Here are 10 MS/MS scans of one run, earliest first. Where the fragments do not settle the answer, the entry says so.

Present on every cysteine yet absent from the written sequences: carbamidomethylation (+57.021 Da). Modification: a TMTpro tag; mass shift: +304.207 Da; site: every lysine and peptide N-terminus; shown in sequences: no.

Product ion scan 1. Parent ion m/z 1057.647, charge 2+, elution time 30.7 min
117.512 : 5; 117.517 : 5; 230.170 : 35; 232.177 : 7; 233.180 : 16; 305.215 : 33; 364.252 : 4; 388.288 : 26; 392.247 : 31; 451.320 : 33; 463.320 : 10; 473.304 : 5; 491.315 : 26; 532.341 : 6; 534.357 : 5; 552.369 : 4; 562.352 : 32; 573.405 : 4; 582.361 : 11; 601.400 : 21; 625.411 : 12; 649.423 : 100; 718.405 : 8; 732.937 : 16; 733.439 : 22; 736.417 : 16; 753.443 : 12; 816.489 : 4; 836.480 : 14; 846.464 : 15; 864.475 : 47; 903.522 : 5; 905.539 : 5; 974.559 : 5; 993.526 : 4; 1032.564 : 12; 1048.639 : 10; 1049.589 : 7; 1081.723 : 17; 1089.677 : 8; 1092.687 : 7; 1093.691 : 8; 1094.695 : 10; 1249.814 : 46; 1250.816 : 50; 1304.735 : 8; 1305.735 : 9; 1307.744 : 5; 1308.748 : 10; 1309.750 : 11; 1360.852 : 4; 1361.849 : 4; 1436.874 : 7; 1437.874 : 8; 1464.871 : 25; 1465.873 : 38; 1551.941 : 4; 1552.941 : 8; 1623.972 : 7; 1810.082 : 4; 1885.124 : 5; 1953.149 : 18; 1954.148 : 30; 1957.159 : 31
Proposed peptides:
#1 SVASSQPAKPTK selected as M+1 [very strong, 99%]
Labelled peaks:
117.512 : 5 n/a; 117.517 : 5 n/a; 230.170 : 35 n/a; 232.177 : 7 n/a; 233.180 : 16 n/a; 305.215 : 33 tag ion; 364.252 : 4 a1; 388.288 : 26 n/a; 392.247 : 31 b1; 451.320 : 33 y1; 463.320 : 10 a2; 473.304 : 5 b2-H2O; 491.315 : 26 b2; 532.341 : 6 n/a; 534.357 : 5 a3; 552.369 : 4 y2; 562.352 : 32 b3; 573.405 : 4 n/a; 582.361 : 11 n/a; 601.400 : 21 internal PAK; 625.411 : 12 y6++; 649.423 : 100 y3; 718.405 : 8 b5-H2O; 732.937 : 16 b9++; 733.439 : 22 b9++ iso1; 736.417 : 16 b5; 753.443 : 12 n/a; 816.489 : 4 n/a; 836.480 : 14 a6; 846.464 : 15 b6-H2O; 864.475 : 47 b6; 903.522 : 5 n/a; 905.539 : 5 n/a; 974.559 : 5 n/a; 993.526 : 4 n/a; 1032.564 : 12 b8; 1048.639 : 10 precursor-NH3++; 1049.589 : 7 n/a; 1081.723 : 17 y4; 1089.677 : 8 n/a; 1092.687 : 7 n/a; 1093.691 : 8 n/a; 1094.695 : 10 n/a; 1249.814 : 46 y6; 1250.816 : 50 y6 iso1; 1304.735 : 8 n/a; 1305.735 : 9 n/a; 1307.744 : 5 n/a; 1308.748 : 10 n/a; 1309.750 : 11 n/a; 1360.852 : 4 y7-NH3; 1361.849 : 4 y7-NH3 iso1; 1436.874 : 7 a9; 1437.874 : 8 a9 iso1; 1464.871 : 25 b9; 1465.873 : 38 b9 iso1; 1551.941 : 4 y9; 1552.941 : 8 y9 iso1; 1623.972 : 7 n/a; 1810.082 : 4 n/a; 1885.124 : 5 n/a; 1953.149 : 18 n/a; 1954.148 : 30 n/a; 1957.159 : 31 n/a

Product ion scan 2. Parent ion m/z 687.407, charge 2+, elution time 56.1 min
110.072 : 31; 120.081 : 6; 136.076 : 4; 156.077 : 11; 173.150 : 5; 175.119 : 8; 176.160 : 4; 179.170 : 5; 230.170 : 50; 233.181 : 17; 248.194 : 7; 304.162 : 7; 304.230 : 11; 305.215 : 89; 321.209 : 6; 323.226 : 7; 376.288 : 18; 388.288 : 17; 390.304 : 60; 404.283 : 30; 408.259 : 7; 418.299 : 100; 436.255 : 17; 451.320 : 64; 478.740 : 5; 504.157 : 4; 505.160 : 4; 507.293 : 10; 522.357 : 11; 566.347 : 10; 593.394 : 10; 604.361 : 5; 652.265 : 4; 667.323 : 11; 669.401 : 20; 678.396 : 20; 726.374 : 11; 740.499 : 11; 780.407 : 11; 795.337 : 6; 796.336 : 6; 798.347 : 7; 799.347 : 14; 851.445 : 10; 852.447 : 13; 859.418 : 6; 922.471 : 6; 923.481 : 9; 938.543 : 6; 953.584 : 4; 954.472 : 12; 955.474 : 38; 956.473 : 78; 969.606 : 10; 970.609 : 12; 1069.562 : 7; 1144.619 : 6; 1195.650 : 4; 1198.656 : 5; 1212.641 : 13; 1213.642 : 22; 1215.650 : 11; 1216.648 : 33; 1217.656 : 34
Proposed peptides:
#1 MACLAAK selected as M+1 [strong, 90%]
Labelled peaks:
110.072 : 31 n/a; 120.081 : 6 n/a; 136.076 : 4 n/a; 156.077 : 11 n/a; 173.150 : 5 n/a; 175.119 : 8 n/a; 176.160 : 4 n/a; 179.170 : 5 n/a; 230.170 : 50 n/a; 233.181 : 17 n/a; 248.194 : 7 n/a; 304.162 : 7 n/a; 304.230 : 11 n/a; 305.215 : 89 tag ion; 321.209 : 6 n/a; 323.226 : 7 n/a; 376.288 : 18 n/a; 388.288 : 17 n/a; 390.304 : 60 n/a; 404.283 : 30 n/a; 408.259 : 7 a1; 418.299 : 100 n/a; 436.255 : 17 b1; 451.320 : 64 y1; 478.740 : 5 n/a; 504.157 : 4 n/a; 505.160 : 4 n/a; 507.293 : 10 b2; 522.357 : 11 y2; 566.347 : 10 n/a; 593.394 : 10 y3; 604.361 : 5 n/a; 652.265 : 4 n/a; 667.323 : 11 b3; 669.401 : 20 n/a; 678.396 : 20 n/a; 726.374 : 11 n/a; 740.499 : 11 n/a; 780.407 : 11 b4; 795.337 : 6 n/a; 796.336 : 6 n/a; 798.347 : 7 n/a; 799.347 : 14 n/a; 851.445 : 10 b5; 852.447 : 13 b5 iso1; 859.418 : 6 n/a; 922.471 : 6 n/a; 923.481 : 9 n/a; 938.543 : 6 n/a; 953.584 : 4 n/a; 954.472 : 12 n/a; 955.474 : 38 n/a; 956.473 : 78 n/a; 969.606 : 10 n/a; 970.609 : 12 n/a; 1069.562 : 7 n/a; 1144.619 : 6 n/a; 1195.650 : 4 n/a; 1198.656 : 5 n/a; 1212.641 : 13 n/a; 1213.642 : 22 n/a; 1215.650 : 11 n/a; 1216.648 : 33 n/a; 1217.656 : 34 n/a

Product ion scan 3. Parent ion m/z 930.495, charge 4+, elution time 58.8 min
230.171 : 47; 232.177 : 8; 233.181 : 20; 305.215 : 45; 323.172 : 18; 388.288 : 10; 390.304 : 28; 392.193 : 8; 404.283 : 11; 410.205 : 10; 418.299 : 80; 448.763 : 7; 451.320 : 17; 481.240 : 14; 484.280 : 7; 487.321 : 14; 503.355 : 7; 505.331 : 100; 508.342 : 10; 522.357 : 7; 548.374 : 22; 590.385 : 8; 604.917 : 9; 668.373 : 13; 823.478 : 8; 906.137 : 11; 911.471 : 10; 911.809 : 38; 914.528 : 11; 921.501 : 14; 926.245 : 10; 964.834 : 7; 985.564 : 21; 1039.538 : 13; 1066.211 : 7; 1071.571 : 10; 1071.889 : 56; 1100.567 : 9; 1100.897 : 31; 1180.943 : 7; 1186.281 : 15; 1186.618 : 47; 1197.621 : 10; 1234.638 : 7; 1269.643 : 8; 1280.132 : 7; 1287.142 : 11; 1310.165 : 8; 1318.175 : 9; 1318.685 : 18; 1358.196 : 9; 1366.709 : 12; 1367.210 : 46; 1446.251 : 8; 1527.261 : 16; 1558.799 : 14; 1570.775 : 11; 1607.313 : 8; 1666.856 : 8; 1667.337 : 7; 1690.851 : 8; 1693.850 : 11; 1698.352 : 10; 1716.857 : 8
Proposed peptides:
#1 LSPPQSAPPAGPPPRPRPPAPYICN[Deamidated]ECGK selected as M+1 [moderate, 80%]
#2 LSPPQSAPPAGPPPRPRPPAPYICNECGK selected as M+2 [very weak, 10%]
Labelled peaks for the first candidate:
230.171 : 47 n/a; 232.177 : 8 n/a; 233.181 : 20 n/a; 305.215 : 45 tag ion; 323.172 : 18 internal PPQ; 388.288 : 10 n/a; 390.304 : 28 a1; 392.193 : 8 n/a; 404.283 : 11 n/a; 410.205 : 10 internal SPPQ; 418.299 : 80 b1; 448.763 : 7 n/a; 451.320 : 17 y1; 481.240 : 14 internal PPQSA; 484.280 : 7 n/a; 487.321 : 14 b2-H2O; 503.355 : 7 n/a; 505.331 : 100 b2; 508.342 : 10 y2; 522.357 : 7 n/a; 548.374 : 22 n/a; 590.385 : 8 n/a; 604.917 : 9 n/a; 668.373 : 13 y3; 823.478 : 8 n/a; 906.137 : 11 n/a; 911.471 : 10 n/a; 911.809 : 38 y22+++; 914.528 : 11 b6; 921.501 : 14 n/a; 926.245 : 10 n/a; 964.834 : 7 n/a; 985.564 : 21 b7; 1039.538 : 13 y26+++; 1066.211 : 7 n/a; 1071.571 : 10 n/a; 1071.889 : 56 y27+++; 1100.567 : 9 y16-NH3++; 1100.897 : 31 y28+++; 1180.943 : 7 n/a; 1186.281 : 15 n/a; 1186.618 : 47 n/a; 1197.621 : 10 y18-NH3++; 1234.638 : 7 y19++; 1269.643 : 8 n/a; 1280.132 : 7 n/a; 1287.142 : 11 n/a; 1310.165 : 8 y21-NH3++; 1318.175 : 9 n/a; 1318.685 : 18 y21++; 1358.196 : 9 y22-H2O++; 1366.709 : 12 n/a; 1367.210 : 46 y22++; 1446.251 : 8 y24++; 1527.261 : 16 n/a; 1558.799 : 14 y26++; 1570.775 : 11 n/a; 1607.313 : 8 y27++; 1666.856 : 8 n/a; 1667.337 : 7 n/a; 1690.851 : 8 n/a; 1693.850 : 11 n/a; 1698.352 : 10 n/a; 1716.857 : 8 n/a

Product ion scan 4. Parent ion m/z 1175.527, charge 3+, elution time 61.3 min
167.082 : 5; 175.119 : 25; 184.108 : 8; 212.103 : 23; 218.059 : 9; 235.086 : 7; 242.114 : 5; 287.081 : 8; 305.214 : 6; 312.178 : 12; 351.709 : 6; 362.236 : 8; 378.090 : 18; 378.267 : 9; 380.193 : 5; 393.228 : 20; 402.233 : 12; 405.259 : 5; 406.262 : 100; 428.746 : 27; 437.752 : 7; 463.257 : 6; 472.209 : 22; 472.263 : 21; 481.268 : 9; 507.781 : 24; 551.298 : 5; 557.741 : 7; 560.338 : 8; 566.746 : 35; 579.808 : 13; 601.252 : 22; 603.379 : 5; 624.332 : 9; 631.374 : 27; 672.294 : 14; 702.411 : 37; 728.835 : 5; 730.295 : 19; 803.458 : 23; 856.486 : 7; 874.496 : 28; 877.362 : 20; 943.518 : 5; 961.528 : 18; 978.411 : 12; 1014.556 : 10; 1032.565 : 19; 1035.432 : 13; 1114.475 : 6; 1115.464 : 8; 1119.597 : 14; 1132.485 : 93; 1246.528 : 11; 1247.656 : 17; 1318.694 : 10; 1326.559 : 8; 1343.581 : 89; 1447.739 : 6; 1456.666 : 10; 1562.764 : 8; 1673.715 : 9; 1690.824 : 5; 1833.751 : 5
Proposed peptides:
#1 TPGAATASASGAAEDGACGCLPNPGTFEECHR selected as M+1 [very strong, 99%]
Labelled peaks:
167.082 : 5 n/a; 175.119 : 25 y1; 184.108 : 8 internal PN-CO; 212.103 : 23 internal PN; 218.059 : 9 internal CG; 235.086 : 7 n/a; 242.114 : 5 n/a; 287.081 : 8 n/a; 305.214 : 6 tag ion; 312.178 : 12 y2; 351.709 : 6 n/a; 362.236 : 8 n/a; 378.090 : 18 internal CGC; 378.267 : 9 a1; 380.193 : 5 n/a; 393.228 : 20 n/a; 402.233 : 12 n/a; 405.259 : 5 n/a; 406.262 : 100 b1; 428.746 : 27 n/a; 437.752 : 7 n/a; 463.257 : 6 n/a; 472.209 : 22 y3; 472.263 : 21 n/a; 481.268 : 9 n/a; 507.781 : 24 n/a; 551.298 : 5 n/a; 557.741 : 7 y9-H2O++; 560.338 : 8 b3; 566.746 : 35 y9++; 579.808 : 13 n/a; 601.252 : 22 y4; 603.379 : 5 a4; 624.332 : 9 n/a; 631.374 : 27 b4; 672.294 : 14 y11++; 702.411 : 37 b5; 728.835 : 5 y12++; 730.295 : 19 y5; 803.458 : 23 b6; 856.486 : 7 b7-H2O; 874.496 : 28 b7; 877.362 : 20 y6; 943.518 : 5 b8-H2O; 961.528 : 18 b8; 978.411 : 12 y7; 1014.556 : 10 b9-H2O; 1032.565 : 19 b9; 1035.432 : 13 y8; 1114.475 : 6 y9-H2O; 1115.464 : 8 y9-NH3; 1119.597 : 14 b10; 1132.485 : 93 y9; 1246.528 : 11 y10; 1247.656 : 17 b12; 1318.694 : 10 b13; 1326.559 : 8 y11-NH3; 1343.581 : 89 y11; 1447.739 : 6 b14; 1456.666 : 10 y12; 1562.764 : 8 b15; 1673.715 : 9 y14; 1690.824 : 5 b17; 1833.751 : 5 y15

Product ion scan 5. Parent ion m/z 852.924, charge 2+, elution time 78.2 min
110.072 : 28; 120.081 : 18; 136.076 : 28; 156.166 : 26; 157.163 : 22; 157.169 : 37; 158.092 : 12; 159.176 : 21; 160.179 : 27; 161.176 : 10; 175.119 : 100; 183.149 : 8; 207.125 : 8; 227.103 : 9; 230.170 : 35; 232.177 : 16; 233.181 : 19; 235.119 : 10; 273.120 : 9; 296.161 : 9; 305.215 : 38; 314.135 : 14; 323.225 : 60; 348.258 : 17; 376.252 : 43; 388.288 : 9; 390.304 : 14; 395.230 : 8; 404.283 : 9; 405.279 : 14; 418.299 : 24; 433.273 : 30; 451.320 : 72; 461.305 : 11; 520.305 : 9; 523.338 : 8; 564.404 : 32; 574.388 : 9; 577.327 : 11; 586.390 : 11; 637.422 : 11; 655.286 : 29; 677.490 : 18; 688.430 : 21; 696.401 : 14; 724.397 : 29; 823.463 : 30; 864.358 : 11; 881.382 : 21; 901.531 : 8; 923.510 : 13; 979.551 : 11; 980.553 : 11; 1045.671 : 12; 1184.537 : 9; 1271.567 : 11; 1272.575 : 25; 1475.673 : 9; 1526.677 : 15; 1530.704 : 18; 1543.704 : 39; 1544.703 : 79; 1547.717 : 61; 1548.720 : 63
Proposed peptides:
#1 QSGFVPESMFDR selected as M+1 [very strong, 99%]
Labelled peaks:
110.072 : 28 n/a; 120.081 : 18 immonium F; 136.076 : 28 n/a; 156.166 : 26 n/a; 157.163 : 22 n/a; 157.169 : 37 n/a; 158.092 : 12 y1-NH3; 159.176 : 21 n/a; 160.179 : 27 n/a; 161.176 : 10 n/a; 175.119 : 100 y1; 183.149 : 8 n/a; 207.125 : 8 n/a; 227.103 : 9 n/a; 230.170 : 35 n/a; 232.177 : 16 n/a; 233.181 : 19 n/a; 235.119 : 10 n/a; 273.120 : 9 y2-NH3; 296.161 : 9 n/a; 305.215 : 38 tag ion; 314.135 : 14 internal PES; 323.225 : 60 n/a; 348.258 : 17 n/a; 376.252 : 43 n/a; 388.288 : 9 n/a; 390.304 : 14 n/a; 395.230 : 8 n/a; 404.283 : 9 n/a; 405.279 : 14 a1; 418.299 : 24 n/a; 433.273 : 30 b1; 451.320 : 72 n/a; 461.305 : 11 n/a; 520.305 : 9 b2; 523.338 : 8 n/a; 564.404 : 32 n/a; 574.388 : 9 n/a; 577.327 : 11 b3; 586.390 : 11 n/a; 637.422 : 11 n/a; 655.286 : 29 y5; 677.490 : 18 n/a; 688.430 : 21 n/a; 696.401 : 14 a4; 724.397 : 29 b4; 823.463 : 30 b5; 864.358 : 11 y7-NH3; 881.382 : 21 y7; 901.531 : 8 n/a; 923.510 : 13 n/a; 979.551 : 11 n/a; 980.553 : 11 n/a; 1045.671 : 12 n/a; 1184.537 : 9 y10; 1271.567 : 11 y11; 1272.575 : 25 y11 iso1; 1475.673 : 9 n/a; 1526.677 : 15 n/a; 1530.704 : 18 n/a; 1543.704 : 39 n/a; 1544.703 : 79 n/a; 1547.717 : 61 n/a; 1548.720 : 63 n/a

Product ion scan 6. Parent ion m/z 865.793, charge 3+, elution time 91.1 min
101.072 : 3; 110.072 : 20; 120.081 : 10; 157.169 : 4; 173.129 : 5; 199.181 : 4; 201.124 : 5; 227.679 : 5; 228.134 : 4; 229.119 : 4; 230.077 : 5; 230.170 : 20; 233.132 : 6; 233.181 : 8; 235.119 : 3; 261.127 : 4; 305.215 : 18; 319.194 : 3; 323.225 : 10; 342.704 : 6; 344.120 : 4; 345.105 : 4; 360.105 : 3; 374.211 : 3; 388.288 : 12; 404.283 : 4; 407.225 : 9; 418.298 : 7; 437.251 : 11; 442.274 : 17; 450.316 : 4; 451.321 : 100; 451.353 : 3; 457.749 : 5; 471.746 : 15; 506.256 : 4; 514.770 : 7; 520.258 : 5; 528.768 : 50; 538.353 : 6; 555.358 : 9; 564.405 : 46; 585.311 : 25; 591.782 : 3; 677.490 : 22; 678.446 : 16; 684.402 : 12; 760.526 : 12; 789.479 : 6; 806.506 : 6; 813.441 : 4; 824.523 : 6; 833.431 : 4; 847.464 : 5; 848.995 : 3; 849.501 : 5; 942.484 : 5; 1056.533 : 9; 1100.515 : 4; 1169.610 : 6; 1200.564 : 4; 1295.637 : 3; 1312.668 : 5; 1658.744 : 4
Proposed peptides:
#1 HIEEENLIDEDFQNLK selected as M+1 [very strong, 99%]
Labelled peaks:
101.072 : 3 immonium Q; 110.072 : 20 immonium H; 120.081 : 10 immonium F; 157.169 : 4 n/a; 173.129 : 5 n/a; 199.181 : 4 n/a; 201.124 : 5 internal ID-CO; 227.679 : 5 n/a; 228.134 : 4 internal NL; 229.119 : 4 internal ID; 230.077 : 5 n/a; 230.170 : 20 n/a; 233.132 : 6 n/a; 233.181 : 8 n/a; 235.119 : 3 n/a; 261.127 : 4 n/a; 305.215 : 18 tag ion; 319.194 : 3 n/a; 323.225 : 10 n/a; 342.704 : 6 b3++; 344.120 : 4 n/a; 345.105 : 4 n/a; 360.105 : 3 internal DED; 374.211 : 3 n/a; 388.288 : 12 n/a; 404.283 : 4 n/a; 407.225 : 9 b4++; 418.298 : 7 n/a; 437.251 : 11 n/a; 442.274 : 17 b1; 450.316 : 4 n/a; 451.321 : 100 y1; 451.353 : 3 n/a; 457.749 : 5 n/a; 471.746 : 15 b5++; 506.256 : 4 n/a; 514.770 : 7 n/a; 520.258 : 5 b6-NH3++; 528.768 : 50 b6++; 538.353 : 6 n/a; 555.358 : 9 b2; 564.405 : 46 y2; 585.311 : 25 b7++; 591.782 : 3 n/a; 677.490 : 22 n/a; 678.446 : 16 y3; 684.402 : 12 b3; 760.526 : 12 n/a; 789.479 : 6 y4-NH3; 806.506 : 6 y4; 813.441 : 4 b4; 824.523 : 6 n/a; 833.431 : 4 n/a; 847.464 : 5 n/a; 848.995 : 3 n/a; 849.501 : 5 n/a; 942.484 : 5 b5; 1056.533 : 9 b6; 1100.515 : 4 n/a; 1169.610 : 6 b7; 1200.564 : 4 n/a; 1295.637 : 3 y8-NH3; 1312.668 : 5 y8; 1658.744 : 4 n/a

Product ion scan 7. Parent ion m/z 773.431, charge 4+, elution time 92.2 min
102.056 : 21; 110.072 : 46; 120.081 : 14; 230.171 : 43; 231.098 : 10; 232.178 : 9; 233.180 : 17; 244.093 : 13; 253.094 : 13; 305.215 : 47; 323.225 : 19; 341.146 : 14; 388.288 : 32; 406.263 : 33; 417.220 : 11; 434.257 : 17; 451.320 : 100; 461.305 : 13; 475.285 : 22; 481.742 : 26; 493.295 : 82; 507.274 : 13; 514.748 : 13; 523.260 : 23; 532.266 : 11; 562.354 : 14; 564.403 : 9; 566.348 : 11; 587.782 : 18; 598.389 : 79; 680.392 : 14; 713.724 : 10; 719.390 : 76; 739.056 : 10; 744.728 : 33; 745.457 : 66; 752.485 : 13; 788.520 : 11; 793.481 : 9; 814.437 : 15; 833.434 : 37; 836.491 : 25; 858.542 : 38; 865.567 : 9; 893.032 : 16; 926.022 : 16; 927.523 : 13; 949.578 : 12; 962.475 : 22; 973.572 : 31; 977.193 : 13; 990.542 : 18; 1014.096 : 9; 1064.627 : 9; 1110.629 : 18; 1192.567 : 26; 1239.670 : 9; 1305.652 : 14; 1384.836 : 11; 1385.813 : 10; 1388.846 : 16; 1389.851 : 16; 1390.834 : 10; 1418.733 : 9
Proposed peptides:
#1 TSPENETELIKEHDLFFK selected as M+1 [very strong, 99%]
Labelled peaks:
102.056 : 21 immonium E; 110.072 : 46 immonium H; 120.081 : 14 immonium F; 230.171 : 43 n/a; 231.098 : 10 internal ET; 232.178 : 9 n/a; 233.180 : 17 n/a; 244.093 : 13 internal EN; 253.094 : 13 internal HD; 305.215 : 47 tag ion; 323.225 : 19 n/a; 341.146 : 14 internal PEN; 388.288 : 32 n/a; 406.263 : 33 b1; 417.220 : 11 n/a; 434.257 : 17 n/a; 451.320 : 100 y1; 461.305 : 13 n/a; 475.285 : 22 b2-H2O; 481.742 : 26 n/a; 493.295 : 82 b2; 507.274 : 13 n/a; 514.748 : 13 n/a; 523.260 : 23 n/a; 532.266 : 11 n/a; 562.354 : 14 a3; 564.403 : 9 n/a; 566.348 : 11 n/a; 587.782 : 18 n/a; 598.389 : 79 y2; 680.392 : 14 n/a; 713.724 : 10 n/a; 719.390 : 76 b4; 739.056 : 10 n/a; 744.728 : 33 b14+++; 745.457 : 66 y3; 752.485 : 13 n/a; 788.520 : 11 internal ELIK; 793.481 : 9 n/a; 814.437 : 15 internal KEHD; 833.434 : 37 b5; 836.491 : 25 y8++; 858.542 : 38 y4; 865.567 : 9 n/a; 893.032 : 16 y9++; 926.022 : 16 b11++; 927.523 : 13 n/a; 949.578 : 12 y10++; 962.475 : 22 b6; 973.572 : 31 y5; 977.193 : 13 n/a; 990.542 : 18 b12++; 1014.096 : 9 y11++; 1064.627 : 9 y12++; 1110.629 : 18 y6; 1192.567 : 26 b8; 1239.670 : 9 y7; 1305.652 : 14 b9; 1384.836 : 11 n/a; 1385.813 : 10 n/a; 1388.846 : 16 n/a; 1389.851 : 16 n/a; 1390.834 : 10 n/a; 1418.733 : 9 b10

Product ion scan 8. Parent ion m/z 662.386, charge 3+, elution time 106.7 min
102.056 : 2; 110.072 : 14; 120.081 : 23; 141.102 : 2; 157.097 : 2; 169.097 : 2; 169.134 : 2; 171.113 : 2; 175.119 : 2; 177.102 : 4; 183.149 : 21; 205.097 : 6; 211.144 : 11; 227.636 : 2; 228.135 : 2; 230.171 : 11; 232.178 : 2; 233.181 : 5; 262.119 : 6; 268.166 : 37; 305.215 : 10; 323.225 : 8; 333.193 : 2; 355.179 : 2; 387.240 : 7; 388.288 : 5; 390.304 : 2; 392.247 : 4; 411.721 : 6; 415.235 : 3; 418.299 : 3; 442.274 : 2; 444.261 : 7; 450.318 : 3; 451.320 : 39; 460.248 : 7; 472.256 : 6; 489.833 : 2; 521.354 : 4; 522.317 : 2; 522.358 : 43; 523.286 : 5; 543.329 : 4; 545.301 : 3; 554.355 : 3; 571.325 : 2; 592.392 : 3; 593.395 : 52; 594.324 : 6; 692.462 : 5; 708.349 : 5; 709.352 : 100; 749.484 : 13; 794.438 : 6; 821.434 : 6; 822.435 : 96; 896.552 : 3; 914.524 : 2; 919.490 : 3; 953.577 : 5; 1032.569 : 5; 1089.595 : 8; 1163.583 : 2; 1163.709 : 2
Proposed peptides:
#1 SMADIPLGFGVAAK [very strong, 99%]
Labelled peaks:
102.056 : 2 n/a; 110.072 : 14 n/a; 120.081 : 23 immonium F; 141.102 : 2 n/a; 157.097 : 2 internal GV; 169.097 : 2 n/a; 169.134 : 2 n/a; 171.113 : 2 internal LG; 175.119 : 2 n/a; 177.102 : 4 internal GF-CO; 183.149 : 21 internal IP-CO; 205.097 : 6 internal GF; 211.144 : 11 internal IP; 227.636 : 2 n/a; 228.135 : 2 internal GVA; 230.171 : 11 n/a; 232.178 : 2 n/a; 233.181 : 5 n/a; 262.119 : 6 internal GFG; 268.166 : 37 internal PLG; 305.215 : 10 tag ion; 323.225 : 8 n/a; 333.193 : 2 n/a; 355.179 : 2 n/a; 387.240 : 7 n/a; 388.288 : 5 n/a; 390.304 : 2 n/a; 392.247 : 4 b1; 411.721 : 6 n/a; 415.235 : 3 internal PLGF; 418.299 : 3 n/a; 442.274 : 2 n/a; 444.261 : 7 n/a; 450.318 : 3 n/a; 451.320 : 39 y1; 460.248 : 7 n/a; 472.256 : 6 internal PLGFG; 489.833 : 2 n/a; 521.354 : 4 n/a; 522.317 : 2 n/a; 522.358 : 43 y2; 523.286 : 5 b2; 543.329 : 4 n/a; 545.301 : 3 n/a; 554.355 : 3 n/a; 571.325 : 2 internal PLGFGV; 592.392 : 3 n/a; 593.395 : 52 y3; 594.324 : 6 b3; 692.462 : 5 y4; 708.349 : 5 n/a; 709.352 : 100 b4; 749.484 : 13 y5; 794.438 : 6 a5; 821.434 : 6 n/a; 822.435 : 96 b5; 896.552 : 3 y6; 914.524 : 2 n/a; 919.490 : 3 b6; 953.577 : 5 y7; 1032.569 : 5 b7; 1089.595 : 8 b8; 1163.583 : 2 n/a; 1163.709 : 2 y9

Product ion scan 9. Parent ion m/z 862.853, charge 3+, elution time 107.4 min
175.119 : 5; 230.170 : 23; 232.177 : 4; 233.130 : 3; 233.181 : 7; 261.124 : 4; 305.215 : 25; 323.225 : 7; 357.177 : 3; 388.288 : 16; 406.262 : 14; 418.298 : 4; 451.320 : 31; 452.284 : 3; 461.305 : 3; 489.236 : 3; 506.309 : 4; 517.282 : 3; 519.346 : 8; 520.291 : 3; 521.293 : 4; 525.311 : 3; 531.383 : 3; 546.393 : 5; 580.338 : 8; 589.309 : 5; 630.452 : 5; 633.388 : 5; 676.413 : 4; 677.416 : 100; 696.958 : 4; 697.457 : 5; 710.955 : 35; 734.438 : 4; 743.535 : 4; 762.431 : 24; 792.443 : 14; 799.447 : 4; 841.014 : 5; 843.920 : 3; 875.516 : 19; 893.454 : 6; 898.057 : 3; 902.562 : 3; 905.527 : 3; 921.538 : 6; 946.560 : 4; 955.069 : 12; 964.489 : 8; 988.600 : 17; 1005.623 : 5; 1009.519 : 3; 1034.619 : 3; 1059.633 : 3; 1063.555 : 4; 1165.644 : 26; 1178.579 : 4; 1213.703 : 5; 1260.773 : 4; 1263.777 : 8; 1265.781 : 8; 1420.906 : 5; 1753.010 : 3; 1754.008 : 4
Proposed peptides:
#1 TINEILKPYIDPEK selected as M+1 [very strong, 99%]
Labelled peaks:
175.119 : 5 n/a; 230.170 : 23 n/a; 232.177 : 4 n/a; 233.130 : 3 internal PY-CO; 233.181 : 7 n/a; 261.124 : 4 internal PY; 305.215 : 25 tag ion; 323.225 : 7 n/a; 357.177 : 3 internal INE; 388.288 : 16 n/a; 406.262 : 14 b1; 418.298 : 4 n/a; 451.320 : 31 y1; 452.284 : 3 n/a; 461.305 : 3 n/a; 489.236 : 3 internal PYID; 506.309 : 4 n/a; 517.282 : 3 n/a; 519.346 : 8 b2; 520.291 : 3 n/a; 521.293 : 4 n/a; 525.311 : 3 n/a; 531.383 : 3 n/a; 546.393 : 5 internal LK; 580.338 : 8 n/a; 589.309 : 5 n/a; 630.452 : 5 n/a; 633.388 : 5 b3; 676.413 : 4 n/a; 677.416 : 100 y3; 696.958 : 4 n/a; 697.457 : 5 n/a; 710.955 : 35 b7++; 734.438 : 4 a4; 743.535 : 4 n/a; 762.431 : 24 b4; 792.443 : 14 y4; 799.447 : 4 n/a; 841.014 : 5 b9++; 843.920 : 3 n/a; 875.516 : 19 b5; 893.454 : 6 n/a; 898.057 : 3 n/a; 902.562 : 3 n/a; 905.527 : 3 y5; 921.538 : 6 n/a; 946.560 : 4 b11-NH3++; 955.069 : 12 b11++; 964.489 : 8 n/a; 988.600 : 17 b6; 1005.623 : 5 n/a; 1009.519 : 3 n/a; 1034.619 : 3 n/a; 1059.633 : 3 n/a; 1063.555 : 4 n/a; 1165.644 : 26 y7; 1178.579 : 4 n/a; 1213.703 : 5 n/a; 1260.773 : 4 n/a; 1263.777 : 8 n/a; 1265.781 : 8 n/a; 1420.906 : 5 b7; 1753.010 : 3 n/a; 1754.008 : 4 n/a

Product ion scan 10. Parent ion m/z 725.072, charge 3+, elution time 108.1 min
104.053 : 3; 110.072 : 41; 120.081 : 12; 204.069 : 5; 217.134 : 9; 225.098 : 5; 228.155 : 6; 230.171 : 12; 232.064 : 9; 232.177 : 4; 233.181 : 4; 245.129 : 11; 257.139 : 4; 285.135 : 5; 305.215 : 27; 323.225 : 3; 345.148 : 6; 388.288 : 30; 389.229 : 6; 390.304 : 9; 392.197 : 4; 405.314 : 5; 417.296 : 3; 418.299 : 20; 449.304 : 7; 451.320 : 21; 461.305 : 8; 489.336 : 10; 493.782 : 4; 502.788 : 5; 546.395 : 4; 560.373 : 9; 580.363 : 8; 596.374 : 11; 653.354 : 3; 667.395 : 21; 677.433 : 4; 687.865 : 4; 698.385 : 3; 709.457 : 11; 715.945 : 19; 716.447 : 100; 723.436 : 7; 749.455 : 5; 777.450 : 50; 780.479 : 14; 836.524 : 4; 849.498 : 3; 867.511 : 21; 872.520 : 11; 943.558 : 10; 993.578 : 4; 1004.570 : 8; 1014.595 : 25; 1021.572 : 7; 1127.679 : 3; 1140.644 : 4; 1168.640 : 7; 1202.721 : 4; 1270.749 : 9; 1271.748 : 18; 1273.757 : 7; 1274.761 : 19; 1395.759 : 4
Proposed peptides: unknown

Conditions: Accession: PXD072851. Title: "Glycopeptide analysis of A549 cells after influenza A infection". The sample: organism: Homo sapiens; influenza A virus; strain: A549; material: cells; fraction: F13. Digestion enzyme: trypsin. The fragments were produced by HCD.